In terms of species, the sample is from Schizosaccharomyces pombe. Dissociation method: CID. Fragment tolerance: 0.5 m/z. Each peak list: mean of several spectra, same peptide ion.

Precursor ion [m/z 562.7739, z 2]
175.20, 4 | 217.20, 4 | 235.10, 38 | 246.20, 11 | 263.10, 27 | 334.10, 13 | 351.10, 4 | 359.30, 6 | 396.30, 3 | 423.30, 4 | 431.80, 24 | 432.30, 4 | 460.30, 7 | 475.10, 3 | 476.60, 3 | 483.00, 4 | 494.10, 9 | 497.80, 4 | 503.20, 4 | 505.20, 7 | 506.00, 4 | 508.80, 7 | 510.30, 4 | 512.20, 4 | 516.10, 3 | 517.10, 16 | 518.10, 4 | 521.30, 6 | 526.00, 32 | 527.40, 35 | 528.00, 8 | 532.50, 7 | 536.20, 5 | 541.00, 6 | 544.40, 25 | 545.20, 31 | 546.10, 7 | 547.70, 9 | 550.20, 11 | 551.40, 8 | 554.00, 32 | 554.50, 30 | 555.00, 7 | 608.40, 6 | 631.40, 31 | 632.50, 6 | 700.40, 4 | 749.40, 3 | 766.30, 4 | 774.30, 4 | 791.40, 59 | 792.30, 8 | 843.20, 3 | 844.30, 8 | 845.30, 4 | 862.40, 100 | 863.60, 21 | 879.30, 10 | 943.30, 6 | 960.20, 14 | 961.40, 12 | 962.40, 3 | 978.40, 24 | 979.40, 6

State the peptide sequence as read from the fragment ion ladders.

Given a precursor m/z of 562.7739 and a charge of 2+, the neutral mass equals 1123.533 Da.

Here is the y series, read from the C-terminus and starting from water plus a proton (19.018):
y2 246.20: +227.18 = a gap (could be A + R, or K/Q + V, or L/I + N, in either order)
y3 359.30: +113.10 = L/I
y4 460.30: +101.00 = T
y6 631.40: +171.10 = a gap (could be G + N, in either order)
y ion 791.40: +160.00 = a gap (could be C + G, in either order)
y ion 862.40: +71.00 = A
From the last y ion to the intact peptide (MH+): 262.14 = a gap (could be D + F, or D + M(+15.99), or M + M, or V + Y, in either order)

b series, read from the N-terminus, starting from a proton (1.007):
b2 263.10: +262.09 = a gap (could be D + F, or D + M(+15.99), or M + M, or V + Y, in either order)
b3 334.10: +71.00 = A
b ion 494.10: +160.00 = a gap (could be C + G, in either order)
b ion 766.30: +272.20 = a gap (residues unknown)
b ion 879.30: +113.00 = L/I
b ion 978.40: +99.10 = V
End of the b ladder to MH+ - H2O: 128.13 = K/Q

These steps get as far as (262.09 Da)A(160.00 Da)(171.10 Da)TLV(K/Q), leaving the gaps open. L is written for L/I.

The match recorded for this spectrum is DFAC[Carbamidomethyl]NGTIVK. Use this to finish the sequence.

262.09: DF, 262.095 by calculation
160.00: C[Carbamidomethyl], 160.031 by calculation
171.10: NG, 171.064 by calculation
The whole peptide comes to 1123.533 Da, against 1123.533 measured.

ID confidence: 0.99
What each peak is: 862.40: y8, 791.40: y7, 235.10: a2, 554.00: precursor-H2O^2+, 631.40: y6, 554.50: precursor-NH3^2+, 263.10: b2, 431.80: y8^2+, 978.40: b9, 863.60: y8 isotope, 334.10: b3, 246.20: y2, 879.30: b8, 494.10: b4, 792.30: y7 isotope, 460.30: y4, 505.20: y9^2+, 359.30: y3, 979.40: b9 isotope, 632.50: y6 isotope, 774.30: y7-NH3, 766.30: b7, 396.30: y7^2+